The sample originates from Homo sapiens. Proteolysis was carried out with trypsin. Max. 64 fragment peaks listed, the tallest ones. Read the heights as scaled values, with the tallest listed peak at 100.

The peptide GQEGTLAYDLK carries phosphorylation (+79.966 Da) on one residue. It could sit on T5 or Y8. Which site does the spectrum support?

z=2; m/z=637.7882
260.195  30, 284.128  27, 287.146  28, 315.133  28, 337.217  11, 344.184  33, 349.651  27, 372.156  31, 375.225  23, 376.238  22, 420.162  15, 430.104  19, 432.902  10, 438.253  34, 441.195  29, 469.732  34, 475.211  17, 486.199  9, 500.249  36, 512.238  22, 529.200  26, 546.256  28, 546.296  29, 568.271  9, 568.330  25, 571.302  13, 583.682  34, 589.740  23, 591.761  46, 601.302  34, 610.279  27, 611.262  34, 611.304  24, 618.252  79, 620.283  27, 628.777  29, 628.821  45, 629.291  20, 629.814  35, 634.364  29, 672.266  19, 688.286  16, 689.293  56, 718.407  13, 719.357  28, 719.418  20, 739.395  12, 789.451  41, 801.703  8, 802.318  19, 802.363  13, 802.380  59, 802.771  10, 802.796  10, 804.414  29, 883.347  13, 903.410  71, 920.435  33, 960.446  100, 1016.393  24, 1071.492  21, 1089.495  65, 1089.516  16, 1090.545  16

GQEGTLAY(+79.97)DLK, with Y8 as the site. Modification at Y8 explains y4 at 618.252 and y5 at 689.293; modification at T5 does not.

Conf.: 0.99
Peak annotations:
260.195: y2
375.225: y3
618.252: y4
689.293: y5
802.380: y6
903.410: y7
960.446: y8
1089.495: y9
315.133: b3
372.156: b4
672.266: y5-NH3
1071.492: y9-H2O
568.271: b6-H2O
628.777: p-H2O^2
430.104: internal AY(+79.97)D